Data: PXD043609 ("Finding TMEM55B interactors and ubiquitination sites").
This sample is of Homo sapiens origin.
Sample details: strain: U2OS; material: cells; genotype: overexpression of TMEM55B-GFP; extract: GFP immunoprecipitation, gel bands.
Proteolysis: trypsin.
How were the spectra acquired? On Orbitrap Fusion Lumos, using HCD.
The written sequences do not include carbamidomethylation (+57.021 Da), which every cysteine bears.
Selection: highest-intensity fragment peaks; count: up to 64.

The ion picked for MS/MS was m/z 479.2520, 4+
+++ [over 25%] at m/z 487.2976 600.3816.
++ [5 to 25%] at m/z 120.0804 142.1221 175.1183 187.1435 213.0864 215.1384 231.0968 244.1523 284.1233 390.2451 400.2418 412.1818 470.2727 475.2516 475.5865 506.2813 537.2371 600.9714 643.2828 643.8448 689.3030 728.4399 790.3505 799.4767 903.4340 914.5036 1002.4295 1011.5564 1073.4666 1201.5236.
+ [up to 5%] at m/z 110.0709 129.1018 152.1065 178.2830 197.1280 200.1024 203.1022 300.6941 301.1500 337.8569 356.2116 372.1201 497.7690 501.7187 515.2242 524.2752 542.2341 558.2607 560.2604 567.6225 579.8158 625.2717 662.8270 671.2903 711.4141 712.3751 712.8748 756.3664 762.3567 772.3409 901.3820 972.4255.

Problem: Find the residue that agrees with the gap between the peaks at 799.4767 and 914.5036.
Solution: The distance between the peaks is 115.0269, which fits the residue mass of aspartate (D), 115.0269.

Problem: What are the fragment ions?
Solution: {"175.1183": "y1", "390.2451": "y3", "487.2976": "y4", "244.1523": "y4^2+", "600.3816": "y5", "300.6941": "y5^2+", "728.4399": "y6", "799.4767": "y7", "400.2418": "y7^2+", "914.5036": "y8", "1011.5564": "y9", "506.2813": "y9^2+", "337.8569": "y9^3+", "579.8158": "y10^2+", "643.8448": "y12^2+", "712.3751": "y13^2+", "475.2516": "y13^3+", "524.2752": "y14^3+", "600.9714": "y16^3+", "215.1384": "b2", "756.3664": "b7", "903.4340": "b8", "558.2607": "b10^2+", "470.2727": "y4-NH3", "711.4141": "y6-NH3", "356.2116": "y6-NH3^2+", "497.7690": "y9-NH3^2+", "197.1280": "b2-H2O", "187.1435": "a2", "200.1024": "internal AQ", "203.1022": "internal TE-CO", "213.0864": "internal PD", "231.0968": "internal TE", "284.1233": "internal PDA", "412.1818": "internal PDAQ", "515.2242": "internal TEFH", "110.0709": "H immonium", "120.0804": "F immonium", "475.5865": "y13^3+ M+1", "712.8748": "y13^2+ M+1"}

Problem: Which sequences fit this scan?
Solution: LTEFHGAFPDAQLPSKR [0.99]

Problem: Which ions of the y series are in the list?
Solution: y1, y3, y4, y5, y6, y7, y8, y9, y10, y12, y13, y14 and y16.

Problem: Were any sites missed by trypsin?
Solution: n = 1; after K16.